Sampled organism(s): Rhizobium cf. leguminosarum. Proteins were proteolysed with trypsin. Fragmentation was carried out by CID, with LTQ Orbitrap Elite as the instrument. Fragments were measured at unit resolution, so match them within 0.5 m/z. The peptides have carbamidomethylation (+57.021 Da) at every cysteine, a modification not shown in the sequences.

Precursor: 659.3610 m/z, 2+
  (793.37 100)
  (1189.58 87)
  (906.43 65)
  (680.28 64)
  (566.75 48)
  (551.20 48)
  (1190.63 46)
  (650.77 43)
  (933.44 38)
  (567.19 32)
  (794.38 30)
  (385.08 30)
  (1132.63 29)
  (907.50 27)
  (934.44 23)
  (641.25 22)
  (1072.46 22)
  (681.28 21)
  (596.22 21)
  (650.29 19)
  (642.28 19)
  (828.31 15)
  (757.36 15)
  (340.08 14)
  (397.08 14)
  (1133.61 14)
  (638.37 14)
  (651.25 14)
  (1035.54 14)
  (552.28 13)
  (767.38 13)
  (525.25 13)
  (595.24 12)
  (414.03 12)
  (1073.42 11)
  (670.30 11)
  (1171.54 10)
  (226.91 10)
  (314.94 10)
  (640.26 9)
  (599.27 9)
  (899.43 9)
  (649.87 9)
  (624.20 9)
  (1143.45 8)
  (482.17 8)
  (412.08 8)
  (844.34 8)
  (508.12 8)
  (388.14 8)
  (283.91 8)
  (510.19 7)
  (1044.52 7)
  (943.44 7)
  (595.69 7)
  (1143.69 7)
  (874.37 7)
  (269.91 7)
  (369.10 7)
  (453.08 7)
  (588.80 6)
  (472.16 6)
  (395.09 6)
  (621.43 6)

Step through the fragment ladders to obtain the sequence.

Precursor record: m/z 659.3610 | charge 2+ | neutral mass 1316.707 Da.

y series (read from the C-terminus; start 19.018, water plus a proton):
y ion 388.14: +369.12 = an unassigned stretch
y ion 551.20: +163.06 = Y
y ion 680.28: +129.08 = E
y ion 793.37: +113.09 = L/I
y ion 906.43: +113.06 = L/I
y ion 1035.54: +129.11 = E
y ion 1132.63: +97.09 = P
y ion 1189.58: +56.95 = G
Step from the final y ion to the whole peptide (MH+): 128.13 = K/Q

Start at 1.007 (a proton) and follow the b series from the N-terminus:
b ion 412.08: +411.07 = an unassigned stretch
b ion 525.25: +113.17 = L/I
b ion 638.37: +113.12 = L/I
b ion 767.38: +129.01 = E
b ion 1044.52: +277.14 = a gap that fits N + Y (order open)
b ion 1143.45: +98.93 = V
The last b ion falls 156.25 short of MH+ minus water, which corresponds to R

Between the cleavages of b 1044.52 and y 388.14, by the precursor mass: 113.94 = N

The matching sequence is KGPELIEYNVR, which has a calculated mass of 1316.709 Da. Note that the steps do not separate L from I or K from Q.

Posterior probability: 99%
Labelled peaks: 388.14 = y3, 395.09 = b4-NH3, 397.08 = y6++, 412.08 = b4, 508.12 = b5-NH3, 525.25 = b5, 551.20 = y4, 552.28 = y4 isotope, 566.75 = y9++, 595.24 = y10++, 621.43 = b6-NH3, 638.37 = b6, 650.77 = precursor-H2O++, 680.28 = y5, 681.28 = y5 isotope, 767.38 = b7, 793.37 = y6, 794.38 = y6 isotope, 906.43 = y7, 907.50 = y7 isotope, 1035.54 = y8, 1044.52 = b9, 1132.63 = y9, 1133.61 = y9 isotope, 1143.45 = b10, 1171.54 = y10-H2O, 1189.58 = y10, 1190.63 = y10 isotope